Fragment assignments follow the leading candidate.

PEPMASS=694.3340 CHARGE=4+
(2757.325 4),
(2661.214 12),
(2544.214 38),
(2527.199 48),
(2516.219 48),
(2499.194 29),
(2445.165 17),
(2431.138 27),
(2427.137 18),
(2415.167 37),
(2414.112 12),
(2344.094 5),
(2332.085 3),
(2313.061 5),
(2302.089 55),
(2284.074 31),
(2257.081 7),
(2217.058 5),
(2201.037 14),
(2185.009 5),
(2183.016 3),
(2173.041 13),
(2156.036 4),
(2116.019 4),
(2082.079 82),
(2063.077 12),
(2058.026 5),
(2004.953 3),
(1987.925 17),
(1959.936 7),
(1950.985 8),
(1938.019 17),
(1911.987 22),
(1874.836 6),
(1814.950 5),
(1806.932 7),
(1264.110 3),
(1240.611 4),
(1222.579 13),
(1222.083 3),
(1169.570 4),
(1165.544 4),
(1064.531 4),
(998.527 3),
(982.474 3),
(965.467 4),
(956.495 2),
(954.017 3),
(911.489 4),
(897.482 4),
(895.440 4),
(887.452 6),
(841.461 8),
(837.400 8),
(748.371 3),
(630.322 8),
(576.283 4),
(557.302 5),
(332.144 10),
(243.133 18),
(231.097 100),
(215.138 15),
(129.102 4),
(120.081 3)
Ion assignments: 231.097 is y2 +PD, 332.144 is y3 +T, 2661.214 is y22, 243.133 is b2 +IE, 1874.836 is b15, 1987.925 is b16 +I, 2116.019 is b17 +K, 2344.094 is b19 +NN, 1222.083 is b20^2 +V, 2544.214 is b21 +T, 2527.199 is b21-NH3, 1264.110 is b21-NH3^2, 215.138 is a2, 1959.936 is a16, 2516.219 is a21, 120.081 is immonium F
Candidates:
1. IEEDEDAYKKQFSQYIKNNVTPD - highly likely
Calculated mass: 2773.3083 Da
Mass error: -0.5 ppm
Explained intensity: 38%
Bond coverage: 8 of 22
Order taken from the database: E3-Y15, P22-D23

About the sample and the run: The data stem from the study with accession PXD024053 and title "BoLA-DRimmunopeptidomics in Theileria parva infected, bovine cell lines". The biological source of the sample is Bos taurus. The spectra come from peptides that were not subjected to protease digestion.